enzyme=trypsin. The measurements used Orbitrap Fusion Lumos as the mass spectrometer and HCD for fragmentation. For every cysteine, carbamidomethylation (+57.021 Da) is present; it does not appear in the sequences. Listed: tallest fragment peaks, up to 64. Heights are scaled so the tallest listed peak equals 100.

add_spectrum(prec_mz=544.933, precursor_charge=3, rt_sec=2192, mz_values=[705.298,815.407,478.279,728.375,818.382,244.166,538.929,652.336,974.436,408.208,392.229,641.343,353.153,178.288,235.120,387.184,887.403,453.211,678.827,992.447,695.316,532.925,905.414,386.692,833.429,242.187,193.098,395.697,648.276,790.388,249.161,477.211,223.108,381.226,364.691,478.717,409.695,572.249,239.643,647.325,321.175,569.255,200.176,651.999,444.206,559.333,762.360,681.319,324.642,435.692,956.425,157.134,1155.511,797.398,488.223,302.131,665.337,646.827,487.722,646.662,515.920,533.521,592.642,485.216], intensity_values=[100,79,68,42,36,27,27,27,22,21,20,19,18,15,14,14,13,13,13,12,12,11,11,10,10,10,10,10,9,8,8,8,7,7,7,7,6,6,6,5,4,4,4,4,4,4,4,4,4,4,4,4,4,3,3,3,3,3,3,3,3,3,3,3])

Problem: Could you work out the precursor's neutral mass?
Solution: A neutral mass of 1631.777 Da follows from (m/z − 1.00728) × 3.

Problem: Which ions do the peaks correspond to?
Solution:
235.12 → PH internal
239.64 → y4 2+
244.17 → y2
321.18 → y5 2+
324.64 → b6 2+
353.15 → b7 2+
364.69 → y6 2+
381.23 → y3
408.21 → y7 2+
409.70 → b8 2+
444.21 → b9-H2O 2+
453.21 → b9 2+
477.21 → b4
478.28 → y4
485.22 → SYPH internal
487.72 → b10-H2O 2+
488.22 → b10-H2O 2+ 13C
538.93 → p-H2O 3+
569.26 → b11-H2O 2+
641.34 → y5
647.33 → y12 2+
648.28 → b6
695.32 → b13 2+
705.30 → b7
728.38 → y6
790.39 → a8
797.40 → y7-H2O
815.41 → y7
818.38 → b8
887.40 → b9-H2O
905.41 → b9
974.44 → b10-H2O
992.45 → b10
1155.51 → b11

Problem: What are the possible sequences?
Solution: [Gln->pyro-Glu]-QEVHGNGLSSYPHPK, 0.99